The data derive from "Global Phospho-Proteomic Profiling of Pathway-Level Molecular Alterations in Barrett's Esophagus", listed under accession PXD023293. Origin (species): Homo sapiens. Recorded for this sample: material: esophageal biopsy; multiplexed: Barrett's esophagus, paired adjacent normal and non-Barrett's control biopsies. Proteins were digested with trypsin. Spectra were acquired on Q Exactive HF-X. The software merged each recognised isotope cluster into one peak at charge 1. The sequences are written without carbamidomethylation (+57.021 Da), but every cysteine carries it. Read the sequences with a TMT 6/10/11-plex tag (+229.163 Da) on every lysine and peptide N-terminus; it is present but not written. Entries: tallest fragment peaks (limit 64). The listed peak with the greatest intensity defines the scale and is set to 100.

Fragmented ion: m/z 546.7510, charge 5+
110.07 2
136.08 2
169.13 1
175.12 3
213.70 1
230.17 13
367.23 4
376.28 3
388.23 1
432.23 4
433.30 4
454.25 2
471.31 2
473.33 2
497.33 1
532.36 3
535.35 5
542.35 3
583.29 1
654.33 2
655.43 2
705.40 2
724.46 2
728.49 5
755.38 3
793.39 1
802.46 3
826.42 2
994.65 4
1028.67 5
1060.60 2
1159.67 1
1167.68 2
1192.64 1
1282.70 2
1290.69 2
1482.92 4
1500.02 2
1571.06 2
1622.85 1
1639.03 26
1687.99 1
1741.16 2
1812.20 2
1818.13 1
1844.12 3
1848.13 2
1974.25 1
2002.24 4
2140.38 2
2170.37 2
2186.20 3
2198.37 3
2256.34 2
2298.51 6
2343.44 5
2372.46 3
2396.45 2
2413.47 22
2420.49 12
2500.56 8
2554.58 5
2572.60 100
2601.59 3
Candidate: SDEKAAVAGKKPVVGK
Estimated confidence: highly likely
Modified residues: only the fixed ones
Molecular formula: C109[13C]20H222N25[15N]5O32
Calculated monoisotopic mass: 2728.7189 Da
Error: -0.1 ppm
Share of listed intensity explained: 18%
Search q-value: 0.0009
Protein: Large ribosomal subunit protein uL4 (RPL4, P36578)
Protein positions: 365-380
Organism: Homo sapiens
Order not shown by the fragments: S1-D2, E3-K4, G9-K11, P12-V13
Fragment annotation: 230.17 -> tag ion; 2298.51 -> y14; 728.49 -> y5; 2002.24 -> b11; 432.23 -> b2; 433.30 -> y2; 532.36 -> y3; 376.28 -> y1; 2198.37 -> b13; 2170.37 -> a13; 1571.06 -> y9; 1812.20 -> y12; 1060.60 -> b6; 1741.16 -> y11; 1500.02 -> y8; 1974.25 -> a11; 1159.67 -> b7